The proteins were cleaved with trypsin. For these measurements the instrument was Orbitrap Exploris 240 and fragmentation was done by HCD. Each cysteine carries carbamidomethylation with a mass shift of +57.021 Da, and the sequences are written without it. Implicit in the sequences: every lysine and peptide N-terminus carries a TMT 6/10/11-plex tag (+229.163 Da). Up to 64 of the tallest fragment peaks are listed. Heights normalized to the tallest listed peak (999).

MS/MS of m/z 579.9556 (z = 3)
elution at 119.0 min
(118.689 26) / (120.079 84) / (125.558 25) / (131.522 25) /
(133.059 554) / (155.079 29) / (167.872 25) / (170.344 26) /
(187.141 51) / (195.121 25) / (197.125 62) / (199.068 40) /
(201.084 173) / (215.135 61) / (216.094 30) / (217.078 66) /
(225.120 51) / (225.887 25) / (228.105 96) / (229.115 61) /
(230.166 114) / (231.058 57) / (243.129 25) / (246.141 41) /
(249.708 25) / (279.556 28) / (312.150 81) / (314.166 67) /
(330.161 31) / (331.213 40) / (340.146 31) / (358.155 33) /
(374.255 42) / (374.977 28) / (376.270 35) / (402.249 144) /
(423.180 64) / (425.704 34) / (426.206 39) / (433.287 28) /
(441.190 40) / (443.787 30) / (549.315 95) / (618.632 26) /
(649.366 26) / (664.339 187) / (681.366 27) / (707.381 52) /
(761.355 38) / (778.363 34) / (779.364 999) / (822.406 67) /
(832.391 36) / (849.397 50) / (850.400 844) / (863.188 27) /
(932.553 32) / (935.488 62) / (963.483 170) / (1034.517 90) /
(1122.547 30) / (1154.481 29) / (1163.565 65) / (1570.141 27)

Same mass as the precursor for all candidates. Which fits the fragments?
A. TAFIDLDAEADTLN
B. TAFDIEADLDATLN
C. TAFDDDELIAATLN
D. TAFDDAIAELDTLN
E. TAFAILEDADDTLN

D
The b and y ions that match come to 5 for A, 8 for B, 7 for C, 11 for D and 5 for E.

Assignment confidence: 99%
Labelled peaks: {"120.079": "immonium F", "133.059": "y1", "187.141": "internal TL-CO", "197.125": "internal TL-H2O", "199.068": "internal DT-H2O", "201.084": "internal AE", "215.135": "internal TL", "217.078": "internal DT", "225.120": "internal EL-H2O", "229.115": "y2-NH3", "230.166": "whole tag", "231.058": "internal DD", "243.129": "internal EL", "246.141": "y2", "314.166": "internal IAE", "330.161": "y3-NH3", "331.213": "b1", "340.146": "internal ELD-H2O", "358.155": "internal ELD", "374.255": "a2", "402.249": "b2", "549.315": "b3", "664.339": "b4", "761.355": "b5-H2O", "779.364": "b5", "822.406": "a6", "832.391": "b6-H2O", "850.400": "b6", "935.488": "a7", "963.483": "b7", "1034.517": "b8", "1163.565": "b9"}